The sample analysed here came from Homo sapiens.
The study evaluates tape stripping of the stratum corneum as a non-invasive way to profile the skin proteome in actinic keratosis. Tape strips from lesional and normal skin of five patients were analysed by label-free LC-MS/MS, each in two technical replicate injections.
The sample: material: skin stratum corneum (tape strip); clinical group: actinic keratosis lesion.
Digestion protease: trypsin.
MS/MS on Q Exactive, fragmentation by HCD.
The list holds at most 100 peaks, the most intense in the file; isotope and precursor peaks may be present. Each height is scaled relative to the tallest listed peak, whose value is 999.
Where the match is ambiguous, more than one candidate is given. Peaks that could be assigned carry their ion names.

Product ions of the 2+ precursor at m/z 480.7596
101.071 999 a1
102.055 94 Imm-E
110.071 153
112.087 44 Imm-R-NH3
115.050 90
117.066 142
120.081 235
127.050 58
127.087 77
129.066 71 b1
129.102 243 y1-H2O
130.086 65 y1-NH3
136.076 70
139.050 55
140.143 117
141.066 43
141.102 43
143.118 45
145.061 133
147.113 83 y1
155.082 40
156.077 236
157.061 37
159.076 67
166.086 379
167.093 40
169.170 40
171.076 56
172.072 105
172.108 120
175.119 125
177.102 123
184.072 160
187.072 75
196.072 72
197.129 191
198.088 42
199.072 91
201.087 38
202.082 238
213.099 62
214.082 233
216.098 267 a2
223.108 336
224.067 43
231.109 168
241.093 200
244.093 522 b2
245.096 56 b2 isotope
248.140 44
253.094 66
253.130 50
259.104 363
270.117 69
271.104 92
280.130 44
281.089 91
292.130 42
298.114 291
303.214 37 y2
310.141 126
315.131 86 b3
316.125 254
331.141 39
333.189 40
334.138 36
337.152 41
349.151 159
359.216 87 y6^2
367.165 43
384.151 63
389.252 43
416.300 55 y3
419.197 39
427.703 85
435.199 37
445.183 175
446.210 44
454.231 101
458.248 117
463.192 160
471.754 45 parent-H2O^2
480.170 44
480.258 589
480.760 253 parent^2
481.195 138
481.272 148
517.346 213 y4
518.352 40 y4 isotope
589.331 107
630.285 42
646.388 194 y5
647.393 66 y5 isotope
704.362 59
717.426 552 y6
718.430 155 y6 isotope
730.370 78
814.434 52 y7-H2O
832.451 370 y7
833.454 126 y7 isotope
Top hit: (+57.02)-ADAETLRK 0.75 / another sequence or form 0.25
Neutral mass: 959.505 Da